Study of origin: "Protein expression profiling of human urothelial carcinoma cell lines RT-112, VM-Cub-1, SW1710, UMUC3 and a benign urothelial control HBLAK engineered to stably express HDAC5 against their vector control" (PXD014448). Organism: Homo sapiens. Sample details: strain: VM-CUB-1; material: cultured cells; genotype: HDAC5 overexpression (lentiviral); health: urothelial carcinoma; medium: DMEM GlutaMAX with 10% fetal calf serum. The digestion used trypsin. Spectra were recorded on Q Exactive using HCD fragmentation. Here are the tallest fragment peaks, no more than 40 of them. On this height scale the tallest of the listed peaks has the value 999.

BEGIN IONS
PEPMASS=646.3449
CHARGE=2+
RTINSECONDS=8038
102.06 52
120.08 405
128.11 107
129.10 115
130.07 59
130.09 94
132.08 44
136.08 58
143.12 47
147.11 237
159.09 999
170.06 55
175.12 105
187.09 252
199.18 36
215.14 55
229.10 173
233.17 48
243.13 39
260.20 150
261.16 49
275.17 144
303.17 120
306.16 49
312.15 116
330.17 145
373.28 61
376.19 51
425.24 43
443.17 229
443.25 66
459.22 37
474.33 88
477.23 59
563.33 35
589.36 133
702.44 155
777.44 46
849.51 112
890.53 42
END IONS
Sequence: C[Pyro-carbamidomethyl]IWFLDTLIK
Chance of being right: 0.70
Other candidates: none in contention
Fragment assignments:
120.08 F immonium
129.10 y1-H2O
130.09 y1-NH3
147.11 y1
159.09 W immonium
215.14 int(TL)
229.10 a2
233.17 int(FL-CO)
260.20 y2
261.16 int(FL)
312.15 int(LDT-H2O)
330.17 int(LDT)
373.28 y3
376.19 int(FLD)
443.17 b3
443.25 int(LDTL)
474.33 y4
477.23 int(FLDT)
589.36 y5
702.44 y6
849.51 y7